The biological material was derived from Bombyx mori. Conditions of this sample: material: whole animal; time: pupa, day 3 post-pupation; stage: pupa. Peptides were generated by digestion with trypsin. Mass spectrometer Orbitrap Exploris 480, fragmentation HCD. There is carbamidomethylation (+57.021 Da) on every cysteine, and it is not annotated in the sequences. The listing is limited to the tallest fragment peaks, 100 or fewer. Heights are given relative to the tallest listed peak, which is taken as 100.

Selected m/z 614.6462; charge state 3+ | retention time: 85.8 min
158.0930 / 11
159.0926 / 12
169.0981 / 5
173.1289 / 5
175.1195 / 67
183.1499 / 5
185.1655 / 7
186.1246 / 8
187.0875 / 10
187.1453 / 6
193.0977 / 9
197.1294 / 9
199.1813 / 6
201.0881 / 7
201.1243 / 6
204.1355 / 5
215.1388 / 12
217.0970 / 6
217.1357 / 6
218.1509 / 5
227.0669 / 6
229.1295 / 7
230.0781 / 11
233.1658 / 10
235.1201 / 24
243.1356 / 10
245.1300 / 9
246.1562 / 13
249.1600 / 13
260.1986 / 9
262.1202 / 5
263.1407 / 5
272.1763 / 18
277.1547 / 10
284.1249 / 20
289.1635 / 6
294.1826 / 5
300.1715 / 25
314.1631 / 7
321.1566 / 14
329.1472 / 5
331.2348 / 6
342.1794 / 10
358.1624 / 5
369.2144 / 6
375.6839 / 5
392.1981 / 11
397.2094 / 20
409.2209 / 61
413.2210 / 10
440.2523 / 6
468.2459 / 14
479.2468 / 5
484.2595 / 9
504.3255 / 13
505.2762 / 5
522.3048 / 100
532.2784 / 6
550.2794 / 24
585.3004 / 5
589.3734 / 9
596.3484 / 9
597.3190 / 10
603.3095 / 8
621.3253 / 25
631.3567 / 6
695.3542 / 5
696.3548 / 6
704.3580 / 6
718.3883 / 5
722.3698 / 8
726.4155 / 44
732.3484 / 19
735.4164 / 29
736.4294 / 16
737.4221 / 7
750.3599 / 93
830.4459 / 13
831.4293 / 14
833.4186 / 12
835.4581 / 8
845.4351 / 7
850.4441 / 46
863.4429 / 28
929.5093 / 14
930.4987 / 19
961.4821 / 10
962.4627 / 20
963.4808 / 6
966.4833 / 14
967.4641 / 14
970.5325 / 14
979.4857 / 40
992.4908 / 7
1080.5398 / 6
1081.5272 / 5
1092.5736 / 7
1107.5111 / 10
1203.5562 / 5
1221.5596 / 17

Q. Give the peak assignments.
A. {"y(1)": 175.1195, "y(2)": 246.1562, "y(3)": 409.2209, "y(4)": 522.3048, "y(6)": 735.4164, "y(7)": 850.4441, "y(8)": 979.4857, "y(9)": 1092.5736, "b(2)": 235.1201, "b(4)": 479.2468, "b(5)": 550.2794, "b(7)": 750.3599, "b(7)^2": 375.6839, "b(8)": 863.4429, "b(9)": 992.4908, "b(10)": 1107.5111, "b(11)": 1221.5596, "y(1)-NH3": 158.0930, "y(2)-NH3": 229.1295, "y(3)-NH3": 392.1981, "y(4)-NH3": 505.2762, "y(6)-NH3": 718.3883, "y(7)-NH3": 833.4186, "y(8)-H2O": 961.4821, "y(8)-NH3": 962.4627, "b(3)-H2O": 314.1631, "b(6)-H2O": 603.3095, "b(7)-H2O": 732.3484, "b(8)-H2O": 845.4351, "b(11)-H2O": 1203.5562, "a(7)": 722.3698, "internal AE": 201.0881, "internal EI-CO": 215.1388, "internal PF-CO": 217.1357, "internal DN": 230.0781, "internal EI": 243.1356, "internal PF": 245.1300, "internal IY-CO": 249.1600, "internal IY": 277.1547, "internal DNV": 329.1472, "internal IED": 358.1624, "internal PPFA": 413.2210, "internal PPFAA": 484.2595}

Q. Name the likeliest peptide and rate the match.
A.
#1 HPPFAAEIEDNVIYAR - 99%

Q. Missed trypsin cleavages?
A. The peptide contains none.